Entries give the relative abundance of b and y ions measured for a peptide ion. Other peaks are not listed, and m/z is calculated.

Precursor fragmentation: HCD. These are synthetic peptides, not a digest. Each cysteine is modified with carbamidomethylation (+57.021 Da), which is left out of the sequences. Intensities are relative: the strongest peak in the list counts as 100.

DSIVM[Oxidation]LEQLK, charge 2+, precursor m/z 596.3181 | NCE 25
-----
mz[147.1128] = 18 y1
mz[203.0663] = 17 b2
mz[260.1969] = 14 y2
mz[316.1503] = 54 b3
mz[388.2554] = 15 y3
mz[389.2124] = 4 y6^2
mz[415.2187] = 21 b4
mz[438.7466] = 49 y7^2
mz[495.2886] = 39 y8^2
mz[517.2980] = 27 y4
mz[538.8046] = 4 y9^2
mz[562.2542] = 11 b5
mz[630.3821] = 39 y5
mz[675.3382] = 5 b6
mz[777.4175] = 94 y6
mz[804.3808] = 3 b7
mz[876.4859] = 100 y7
mz[932.4393] = 3 b8
mz[989.5700] = 9 y8
mz[1045.5234] = 4 b9
-----

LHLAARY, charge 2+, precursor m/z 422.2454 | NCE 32
-----
mz[182.0812] = 5 y1
mz[251.1503] = 58 b2
mz[338.1823] = 1 y2
mz[364.2343] = 7 b3
mz[365.7034] = 47 y6^2
mz[409.2194] = 6 y3
mz[480.2565] = 47 y4
mz[593.3406] = 100 y5
mz[730.3995] = 6 y6
-----

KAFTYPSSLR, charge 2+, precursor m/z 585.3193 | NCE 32
-----
mz[175.1190] = 18 y1
mz[200.1394] = 18 b2
mz[280.1635] = 2 y5^2
mz[288.2030] = 2 y2
mz[347.2078] = 12 b3
mz[361.6952] = 2 y6^2
mz[448.2554] = 5 b4
mz[462.2671] = 5 y4
mz[559.3198] = 100 y5
mz[611.3188] = 13 b5
mz[722.3832] = 43 y6
mz[823.4308] = 64 y7
mz[882.4356] = 1 b8
mz[970.4993] = 94 y8
mz[995.5197] = 1 b9
mz[1041.5364] = 82 y9
-----

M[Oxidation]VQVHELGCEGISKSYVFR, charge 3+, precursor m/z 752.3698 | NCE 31
-----
mz[175.1190] = 27 y1
mz[247.1111] = 31 b2
mz[322.1874] = 10 y2
mz[370.6734] = 3 b6^2
mz[375.1697] = 49 b3
mz[400.2267] = 8 y6^2
mz[421.2558] = 8 y3
mz[443.7427] = 14 y7^2
mz[455.7262] = 4 b8^2
mz[474.2381] = 9 b4
mz[500.2847] = 9 y8^2
mz[528.7955] = 22 y9^2
mz[584.3191] = 22 y4
mz[593.3168] = 4 y10^2
mz[600.2628] = 3 b10^2
mz[611.2970] = 13 b5
mz[628.7736] = 4 b11^2
mz[671.3511] = 83 y5
mz[701.8428] = 15 y12^2
mz[740.3396] = 13 b6
mz[758.3848] = 22 y13^2
mz[799.4461] = 29 y6
mz[822.9061] = 18 y14^2
mz[853.4236] = 14 b7
mz[886.4781] = 100 y7
mz[891.4356] = 51 y15^2
mz[910.4451] = 10 b8
mz[940.9698] = 22 y16^2
mz[999.5622] = 8 y8
mz[1004.9991] = 13 y17^2
mz[1056.5836] = 32 y9
mz[1070.4757] = 3 b9
mz[1185.6262] = 10 y10
mz[1256.5398] = 10 b11
mz[1369.6239] = 3 b12
mz[1402.6783] = 6 y12
mz[1515.7625] = 4 y13
-----

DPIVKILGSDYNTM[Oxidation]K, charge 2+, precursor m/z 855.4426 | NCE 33
-----
mz[147.1128] = 11 y1
mz[213.0870] = 25 b2
mz[294.1482] = 13 y2
mz[326.1711] = 100 b3
mz[395.1959] = 13 y3
mz[425.2395] = 40 b4
mz[509.2388] = 8 y4
mz[553.3344] = 8 b5
mz[643.3265] = 9 y11^2
mz[666.4185] = 37 b6
mz[672.3021] = 14 y5
mz[692.8607] = 4 y12^2
mz[779.5026] = 14 b7
mz[797.9291] = 14 y14^2
mz[874.3611] = 3 y7
mz[931.3826] = 39 y8
mz[1044.4667] = 32 y9
mz[1157.5507] = 25 y10
mz[1285.6456] = 15 y11
mz[1384.7141] = 4 y12
-----

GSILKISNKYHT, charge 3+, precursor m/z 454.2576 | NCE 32
-----
mz[120.0655] = 35 y1
mz[129.0659] = 4 y2^2
mz[145.0608] = 27 b2
mz[257.1244] = 34 y2
mz[258.1448] = 8 b3
mz[371.2289] = 6 b4
mz[375.1825] = 6 y6^2
mz[420.1878] = 18 y3
mz[431.7245] = 9 y7^2
mz[495.7720] = 69 y8^2
mz[548.2827] = 8 y4
mz[552.3140] = 100 y9^2
mz[552.8242] = 55 b10^2
mz[608.8561] = 22 y10^2
mz[612.4079] = 3 b6
mz[621.3537] = 5 b11^2
mz[652.3721] = 7 y11^2
mz[662.3256] = 13 y5
mz[749.3577] = 56 y6
mz[862.4418] = 67 y7
mz[990.5367] = 18 y8
-----

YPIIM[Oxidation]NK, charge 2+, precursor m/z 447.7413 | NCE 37
-----
mz[147.1128] = 20 y1
mz[261.1234] = 29 b2
mz[261.1557] = 66 y2
mz[366.2097] = 39 y6^2
mz[374.2074] = 20 b3
mz[408.1911] = 66 y3
mz[521.2752] = 100 y4
mz[634.3593] = 61 y5
mz[731.4120] = 17 y6
-----

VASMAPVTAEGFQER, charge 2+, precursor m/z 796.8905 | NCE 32
-----
mz[171.1128] = 8 b2
mz[175.1190] = 3 y1
mz[258.1448] = 13 b3
mz[304.1616] = 1 y2
mz[389.1853] = 5 b4
mz[432.2201] = 6 y3
mz[460.2224] = 5 b5
mz[567.2829] = 12 y10^2
mz[602.8015] = 2 y11^2
mz[636.3100] = 12 y5
mz[765.3526] = 7 y6
mz[836.3897] = 10 y7
mz[937.4374] = 21 y8
mz[1036.5059] = 6 y9
mz[1133.5586] = 100 y10
mz[1204.5957] = 16 y11
mz[1335.6361] = 3 y12
mz[1422.6682] = 4 y13
-----

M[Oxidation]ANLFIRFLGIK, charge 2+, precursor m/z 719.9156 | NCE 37
-----
mz[147.1128] = 100 y1
mz[219.0798] = 82 b2
mz[260.1969] = 17 y2
mz[317.2183] = 32 y3
mz[333.1227] = 42 b3
mz[446.2068] = 16 b4
mz[553.8578] = 14 y9^2
mz[577.3708] = 13 y5
mz[646.3979] = 24 y11^2
mz[733.4719] = 27 y6
mz[846.5560] = 40 y7
mz[993.6244] = 71 y8
mz[1009.5288] = 10 b8
mz[1106.7085] = 42 y9
mz[1179.6343] = 20 b10
mz[1220.7513] = 56 y10
mz[1291.7885] = 10 y11
-----

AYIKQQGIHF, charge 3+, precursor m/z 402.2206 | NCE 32
-----
mz[166.0863] = 28 y1
mz[235.1077] = 15 b2
mz[303.1452] = 100 y2
mz[416.2292] = 8 y3
mz[429.2350] = 66 y7^2
mz[473.2507] = 28 y4
mz[485.7771] = 26 y8^2
mz[520.2878] = 5 b9^2
mz[567.3087] = 7 y9^2
mz[601.3093] = 15 y5
mz[729.3679] = 31 y6
mz[857.4628] = 42 y7
-----